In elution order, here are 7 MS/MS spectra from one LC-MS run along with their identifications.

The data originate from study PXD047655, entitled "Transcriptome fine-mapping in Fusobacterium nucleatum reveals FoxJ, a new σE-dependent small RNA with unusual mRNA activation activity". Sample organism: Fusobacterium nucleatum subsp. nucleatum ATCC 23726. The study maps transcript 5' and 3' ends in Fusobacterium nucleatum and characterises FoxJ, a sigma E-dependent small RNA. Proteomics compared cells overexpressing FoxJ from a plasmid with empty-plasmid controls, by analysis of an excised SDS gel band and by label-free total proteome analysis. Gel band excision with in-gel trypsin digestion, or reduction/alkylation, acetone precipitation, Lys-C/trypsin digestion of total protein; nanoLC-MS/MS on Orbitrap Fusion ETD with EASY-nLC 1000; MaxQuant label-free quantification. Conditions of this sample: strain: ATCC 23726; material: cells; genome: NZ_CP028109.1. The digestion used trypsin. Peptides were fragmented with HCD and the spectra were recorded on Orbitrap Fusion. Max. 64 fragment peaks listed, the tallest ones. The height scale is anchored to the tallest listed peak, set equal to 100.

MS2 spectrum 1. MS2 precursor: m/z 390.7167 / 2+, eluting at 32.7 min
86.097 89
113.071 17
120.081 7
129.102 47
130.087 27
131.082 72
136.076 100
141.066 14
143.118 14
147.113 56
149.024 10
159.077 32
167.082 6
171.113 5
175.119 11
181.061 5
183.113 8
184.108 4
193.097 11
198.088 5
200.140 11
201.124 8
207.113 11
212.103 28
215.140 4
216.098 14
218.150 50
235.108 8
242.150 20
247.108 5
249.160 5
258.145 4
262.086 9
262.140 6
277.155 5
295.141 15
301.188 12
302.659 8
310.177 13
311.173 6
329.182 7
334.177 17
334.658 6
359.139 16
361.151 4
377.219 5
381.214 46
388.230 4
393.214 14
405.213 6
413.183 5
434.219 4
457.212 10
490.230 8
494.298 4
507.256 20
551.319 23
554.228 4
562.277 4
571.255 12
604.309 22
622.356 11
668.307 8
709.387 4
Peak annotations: 147.113 (y1), 218.150 (y2), 381.214 (y3), 494.298 (y4), 551.319 (y5), 622.356 (y6), 709.387 (y7), 159.077 (b2), 129.102 (y1-H2O), 130.087 (y1-NH3), 200.140 (y2-H2O), 201.124 (y2-NH3), 141.066 (b2-H2O), 212.103 (b3-H2O), 131.082 (a2), 143.118 (internal GI-CO), 171.113 (internal GI), 198.088 (internal SAG-H2O), 207.113 (internal YA-CO), 216.098 (internal SAG), 235.108 (internal YA), 242.150 (internal AGI), 249.160 (internal IY-CO), 277.155 (internal IY), 329.182 (internal SAGI), 334.177 (internal GIY), 405.213 (internal AGIY), 86.097 (imm. L/I), 136.076 (imm. Y)
Sequences that fit:
  ASAGIYAK: secure, 99%

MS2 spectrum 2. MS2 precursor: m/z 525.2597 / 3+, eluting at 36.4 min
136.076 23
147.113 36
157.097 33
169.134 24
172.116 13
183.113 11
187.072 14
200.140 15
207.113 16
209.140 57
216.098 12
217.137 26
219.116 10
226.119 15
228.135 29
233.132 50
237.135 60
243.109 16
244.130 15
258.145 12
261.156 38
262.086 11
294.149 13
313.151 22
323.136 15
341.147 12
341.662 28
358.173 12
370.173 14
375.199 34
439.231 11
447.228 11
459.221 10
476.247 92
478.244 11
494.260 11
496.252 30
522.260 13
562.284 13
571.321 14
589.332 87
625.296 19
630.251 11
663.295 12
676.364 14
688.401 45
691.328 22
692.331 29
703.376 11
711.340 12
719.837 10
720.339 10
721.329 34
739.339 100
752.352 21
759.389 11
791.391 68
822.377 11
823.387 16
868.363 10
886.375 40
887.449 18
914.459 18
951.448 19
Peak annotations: 147.113 (y1), 261.156 (y2), 375.199 (y3), 476.247 (y4), 589.332 (y5), 688.401 (y6), 237.135 (b2), 439.231 (b4), 496.252 (b5), 625.296 (b6), 313.151 (b6^2+), 341.662 (b7^2+), 739.339 (b8), 370.173 (b8^2+), 886.375 (b9), 244.130 (y2-NH3), 358.173 (y3-NH3), 459.221 (y4-NH3), 571.321 (y5-H2O), 478.244 (b5-H2O), 721.329 (b8-H2O), 822.377 (b9-CH4SO), 868.363 (b9-H2O), 209.140 (a2), 711.340 (a8), 187.072 (internal GE), 216.098 (internal TN), 262.086 (internal GGM[Oxidation])
Sequences that fit:
  HVTTGEGGM[Oxidation]VLTNNK: secure, 99%
Probable second peptide in the scan: VGAATEVEM[Oxidation]K (2+, m/z 525.76): 157.097 (b2), 228.135 (b3), 294.149 (y2), 522.260 (y4), 752.352 (y6), 823.387 (y7), 951.448 (y9)

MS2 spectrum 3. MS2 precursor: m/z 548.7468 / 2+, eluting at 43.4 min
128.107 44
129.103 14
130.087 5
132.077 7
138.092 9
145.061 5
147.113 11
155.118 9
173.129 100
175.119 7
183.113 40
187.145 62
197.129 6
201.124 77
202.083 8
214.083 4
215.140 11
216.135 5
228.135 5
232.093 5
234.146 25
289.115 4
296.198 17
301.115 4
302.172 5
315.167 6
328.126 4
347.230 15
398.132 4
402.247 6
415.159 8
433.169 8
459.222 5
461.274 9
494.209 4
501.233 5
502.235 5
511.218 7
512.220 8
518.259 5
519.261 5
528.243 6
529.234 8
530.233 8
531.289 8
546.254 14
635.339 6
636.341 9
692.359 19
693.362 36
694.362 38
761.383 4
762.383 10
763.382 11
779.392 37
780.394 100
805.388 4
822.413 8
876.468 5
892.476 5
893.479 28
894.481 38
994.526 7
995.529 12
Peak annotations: 175.119 (y1), 402.247 (y3), 531.289 (y4), 822.413 (y6), 805.388 (y6-NH3)
Sequences that fit:
  NC[Carbamidomethyl]QYENLR: probable, 90%

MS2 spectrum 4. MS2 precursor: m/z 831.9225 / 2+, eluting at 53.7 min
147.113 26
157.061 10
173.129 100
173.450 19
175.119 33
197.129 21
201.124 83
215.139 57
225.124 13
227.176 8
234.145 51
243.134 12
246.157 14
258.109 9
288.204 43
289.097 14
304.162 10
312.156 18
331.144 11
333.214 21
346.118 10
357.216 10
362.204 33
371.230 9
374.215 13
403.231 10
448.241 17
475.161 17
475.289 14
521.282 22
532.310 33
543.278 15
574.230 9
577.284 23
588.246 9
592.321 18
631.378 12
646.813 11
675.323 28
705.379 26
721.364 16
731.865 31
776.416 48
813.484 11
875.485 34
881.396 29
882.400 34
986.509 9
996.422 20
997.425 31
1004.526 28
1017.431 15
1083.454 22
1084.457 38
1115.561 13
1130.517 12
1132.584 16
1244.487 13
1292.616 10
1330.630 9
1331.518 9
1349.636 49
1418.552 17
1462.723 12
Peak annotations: 147.113 (y1), 234.145 (y2), 333.214 (y3), 448.241 (y4), 577.284 (y5), 705.379 (y6), 776.416 (y7), 875.485 (y8), 1004.526 (y9), 1132.584 (y10), 1292.616 (y11), 646.813 (y11^2+), 1349.636 (y12), 675.323 (y12^2+), 1462.723 (y13), 731.865 (y13^2+), 201.124 (b2), 371.230 (b4), 1330.630 (b12), 986.509 (y9-H2O), 1115.561 (y10-NH3), 173.129 (a2), 227.176 (internal II), 258.109 (internal QE), 289.097 (internal C[Carbamidomethyl]Q), 331.144 (internal IGC[Carbamidomethyl]), 346.118 (internal GC[Carbamidomethyl]Q), 475.161 (internal GC[Carbamidomethyl]QE)
Sequences that fit:
  SIIGC[Carbamidomethyl]QEVAKEDVSK: secure, 99%

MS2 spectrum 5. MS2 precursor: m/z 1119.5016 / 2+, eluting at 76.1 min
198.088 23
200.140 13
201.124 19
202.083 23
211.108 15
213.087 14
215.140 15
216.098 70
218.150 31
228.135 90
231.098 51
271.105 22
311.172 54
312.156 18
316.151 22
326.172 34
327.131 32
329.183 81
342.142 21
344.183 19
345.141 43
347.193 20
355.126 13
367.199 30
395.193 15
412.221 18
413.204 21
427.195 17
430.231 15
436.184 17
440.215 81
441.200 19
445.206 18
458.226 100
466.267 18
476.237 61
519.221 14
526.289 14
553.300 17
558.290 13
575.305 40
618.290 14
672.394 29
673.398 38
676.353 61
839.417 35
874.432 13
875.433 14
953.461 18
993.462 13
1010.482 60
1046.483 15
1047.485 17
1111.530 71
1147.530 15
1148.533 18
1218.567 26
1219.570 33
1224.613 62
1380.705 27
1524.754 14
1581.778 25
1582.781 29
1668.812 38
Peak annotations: 367.199 (y3), 466.267 (y4), 874.432 (y8), 1046.483 (y10), 1147.530 (y11), 1218.567 (y12), 202.083 (b2), 271.105 (b3-H2O), 342.142 (b4-H2O), 875.433 (y8 M+1), 1047.485 (y10 M+1), 1148.533 (y11 M+1), 1219.570 (y12 M+1)
Sequences that fit:
  NSSAFGNDNIATGDYSSAVGYK: probable, 90%
Probable second peptide in the scan: INTEISGGSGVITGNYTVEEAK (2+, m/z 1120.06): 218.150 (y2), 228.135 (b2), 329.183 (b3), 347.193 (y3), 458.226 (b4), 476.237 (y4), 575.305 (y5), 676.353 (y6), 839.417 (y7), 953.461 (y8), 1010.482 (y9), 1111.530 (y10), 1224.613 (y11), 1380.705 (y13), 1524.754 (y15), 1581.778 (y16), 1668.812 (y17)

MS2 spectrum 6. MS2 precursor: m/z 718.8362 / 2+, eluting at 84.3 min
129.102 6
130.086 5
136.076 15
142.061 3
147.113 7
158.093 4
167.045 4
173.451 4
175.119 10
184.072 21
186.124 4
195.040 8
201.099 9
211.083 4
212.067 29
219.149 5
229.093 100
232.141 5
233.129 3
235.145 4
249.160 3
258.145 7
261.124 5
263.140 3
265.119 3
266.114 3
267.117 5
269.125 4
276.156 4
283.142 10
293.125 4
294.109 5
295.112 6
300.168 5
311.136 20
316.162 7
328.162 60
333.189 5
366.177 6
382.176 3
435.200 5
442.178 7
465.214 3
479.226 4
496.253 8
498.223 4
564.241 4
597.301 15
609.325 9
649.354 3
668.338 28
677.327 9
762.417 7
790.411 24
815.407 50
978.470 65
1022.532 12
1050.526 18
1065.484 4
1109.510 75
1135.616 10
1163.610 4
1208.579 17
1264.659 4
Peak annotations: 175.119 (y1), 232.141 (y2), 333.189 (y3), 496.253 (y4), 597.301 (y5), 668.338 (y6), 815.407 (y7), 978.470 (y8), 1109.510 (y9), 1208.579 (y10), 229.093 (b2), 328.162 (b3), 158.093 (y1-NH3), 316.162 (y3-NH3), 479.226 (y4-NH3), 211.083 (b2-H2O), 212.067 (b2-NH3), 311.136 (b3-NH3), 442.178 (b4-NH3), 201.099 (a2), 300.168 (a3), 265.119 (internal TY), 267.117 (internal MY-CO), 295.112 (internal MY), 382.176 (internal YFA), 136.076 (imm. Y)
Sequences that fit:
  NNVMYFATYTGR: secure, 99%

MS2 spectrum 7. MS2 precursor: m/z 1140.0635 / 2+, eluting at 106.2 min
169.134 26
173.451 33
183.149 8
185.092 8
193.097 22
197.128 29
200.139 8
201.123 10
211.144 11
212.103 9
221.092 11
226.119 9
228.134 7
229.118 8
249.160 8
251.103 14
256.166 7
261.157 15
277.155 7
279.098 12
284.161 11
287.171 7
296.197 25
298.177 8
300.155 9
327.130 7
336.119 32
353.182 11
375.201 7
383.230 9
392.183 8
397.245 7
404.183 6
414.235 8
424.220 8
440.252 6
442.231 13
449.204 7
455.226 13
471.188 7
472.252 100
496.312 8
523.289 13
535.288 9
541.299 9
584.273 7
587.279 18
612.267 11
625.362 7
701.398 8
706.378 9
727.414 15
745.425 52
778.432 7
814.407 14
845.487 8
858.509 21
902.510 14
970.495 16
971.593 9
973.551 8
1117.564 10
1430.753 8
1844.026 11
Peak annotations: 261.157 (y2), 375.201 (y3), 472.252 (y4), 587.279 (y5), 814.407 (y7), 970.495 (y9), 1117.564 (y10), 442.231 (b5), 541.299 (b6), 455.226 (y4-NH3), 424.220 (b5-H2O), 523.289 (b6-H2O), 414.235 (a5), 284.161 (internal SPV), 296.197 (internal PVV), 327.130 (internal DPN), 383.230 (internal SPVV)
Sequences that fit:
  SASPVVIEESYFGVNIDPNNK: probable, 90%